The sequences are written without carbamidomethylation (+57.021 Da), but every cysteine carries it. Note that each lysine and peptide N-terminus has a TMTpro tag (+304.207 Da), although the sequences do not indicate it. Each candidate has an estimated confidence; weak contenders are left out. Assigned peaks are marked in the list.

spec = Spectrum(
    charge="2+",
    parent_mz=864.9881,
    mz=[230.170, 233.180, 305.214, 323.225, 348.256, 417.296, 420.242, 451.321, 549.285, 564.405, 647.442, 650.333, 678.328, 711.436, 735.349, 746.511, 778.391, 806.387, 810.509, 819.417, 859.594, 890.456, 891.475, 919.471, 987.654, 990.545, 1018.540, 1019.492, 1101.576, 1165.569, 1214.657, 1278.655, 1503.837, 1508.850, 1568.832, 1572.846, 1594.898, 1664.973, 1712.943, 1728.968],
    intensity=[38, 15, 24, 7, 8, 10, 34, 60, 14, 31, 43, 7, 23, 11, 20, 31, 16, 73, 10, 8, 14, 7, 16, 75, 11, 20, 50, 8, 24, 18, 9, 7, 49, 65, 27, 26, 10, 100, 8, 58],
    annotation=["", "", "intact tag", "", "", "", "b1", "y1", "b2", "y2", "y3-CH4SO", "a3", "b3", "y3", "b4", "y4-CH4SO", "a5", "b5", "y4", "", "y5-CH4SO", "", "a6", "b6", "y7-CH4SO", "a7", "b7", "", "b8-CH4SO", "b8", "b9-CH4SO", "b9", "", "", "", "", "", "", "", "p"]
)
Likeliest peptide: DEEGAIVM[+15.9949]LK - almost certain, 99%
Formula: C63[13C]14H131N13[15N]4O24S | Calculated mass: 1727.9625 Da | Mass error: -0.5 ppm | Intensity explained: 64% | Backbone bonds with an ion: 9 of 9 | Protein's organism: Homo sapiens | Order not fixed by the main ion series: none

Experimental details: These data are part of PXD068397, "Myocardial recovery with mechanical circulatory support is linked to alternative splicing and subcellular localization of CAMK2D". Origin (species): Homo sapiens. The digestion used trypsin. Acquired on Q Exactive HF-X. The peak lists were processed by MaxQuant, which moves fragments of known charge to their 1+ m/z.